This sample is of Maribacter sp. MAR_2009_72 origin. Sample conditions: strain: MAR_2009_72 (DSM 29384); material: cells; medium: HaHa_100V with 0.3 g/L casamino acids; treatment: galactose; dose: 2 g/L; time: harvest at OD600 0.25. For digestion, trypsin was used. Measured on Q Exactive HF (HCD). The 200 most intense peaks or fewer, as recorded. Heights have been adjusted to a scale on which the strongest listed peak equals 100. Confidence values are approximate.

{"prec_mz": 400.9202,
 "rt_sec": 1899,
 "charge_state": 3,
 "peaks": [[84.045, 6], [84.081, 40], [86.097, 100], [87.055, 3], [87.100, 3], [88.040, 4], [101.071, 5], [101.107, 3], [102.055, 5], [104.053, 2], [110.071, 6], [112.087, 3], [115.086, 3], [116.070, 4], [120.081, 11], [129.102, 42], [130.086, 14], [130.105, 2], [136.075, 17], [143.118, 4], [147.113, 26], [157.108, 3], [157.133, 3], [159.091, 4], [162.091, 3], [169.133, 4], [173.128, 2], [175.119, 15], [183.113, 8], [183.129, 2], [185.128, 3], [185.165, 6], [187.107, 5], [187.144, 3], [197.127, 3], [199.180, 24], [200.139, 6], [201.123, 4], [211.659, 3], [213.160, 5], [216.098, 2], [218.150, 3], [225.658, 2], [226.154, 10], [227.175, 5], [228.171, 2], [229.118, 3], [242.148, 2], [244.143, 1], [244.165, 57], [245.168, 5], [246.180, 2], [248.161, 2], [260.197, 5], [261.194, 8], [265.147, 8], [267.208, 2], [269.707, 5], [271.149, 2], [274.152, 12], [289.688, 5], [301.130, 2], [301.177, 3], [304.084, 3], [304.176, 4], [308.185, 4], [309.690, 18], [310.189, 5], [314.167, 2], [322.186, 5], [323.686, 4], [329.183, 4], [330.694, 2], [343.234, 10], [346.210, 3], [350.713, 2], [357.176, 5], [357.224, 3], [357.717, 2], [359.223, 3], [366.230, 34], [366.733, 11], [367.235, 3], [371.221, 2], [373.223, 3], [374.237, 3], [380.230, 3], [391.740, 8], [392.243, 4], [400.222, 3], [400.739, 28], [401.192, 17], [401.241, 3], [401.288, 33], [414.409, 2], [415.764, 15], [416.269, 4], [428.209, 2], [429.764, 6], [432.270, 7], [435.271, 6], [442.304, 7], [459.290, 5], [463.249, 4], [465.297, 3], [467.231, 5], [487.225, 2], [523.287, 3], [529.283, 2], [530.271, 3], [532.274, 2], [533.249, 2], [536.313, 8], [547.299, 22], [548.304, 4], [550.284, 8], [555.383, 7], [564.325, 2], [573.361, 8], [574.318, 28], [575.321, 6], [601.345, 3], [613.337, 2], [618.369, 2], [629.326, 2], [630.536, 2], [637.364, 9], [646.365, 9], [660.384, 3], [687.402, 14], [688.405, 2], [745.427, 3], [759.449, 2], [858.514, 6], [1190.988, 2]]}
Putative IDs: {"RFKDVLVVPK": "99%"}
Mods: none
Precursor mass error: -0.2 ppm
Cleavages seen: 8 of 9
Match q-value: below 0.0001
Observed mass: 1199.739 Da
Residues whose order the peaks leave open: R1-F2
Marked peaks: 84.081 = Imm-K-NH3, 86.097 = Imm-L/I, 87.100 = Imm-L/I isotope, 88.040 = Imm-D, 101.107 = Imm-K, 112.087 = Imm-R-NH3, 120.081 = Imm-F, 129.102 = y1-H2O, 130.086 = y1-NH3, 130.105 = y1-H2O isotope, 147.113 = y1, 226.154 = y2-H2O, 244.165 = y2, 245.168 = y2 isotope, 265.147 = b4-H2O²⁺, 274.152 = b4²⁺, 304.176 = b2, 323.686 = b5²⁺, 343.234 = y3, 371.221 = b6-H2O²⁺, 380.230 = b6²⁺, 429.764 = b7²⁺, 432.270 = b3, 442.304 = y4, 529.283 = b4-H2O, 530.271 = b4-NH3, 547.299 = b4, 548.304 = b4 isotope, 555.383 = y5, 618.369 = a5, 646.365 = b5, 759.449 = b6, 858.514 = b7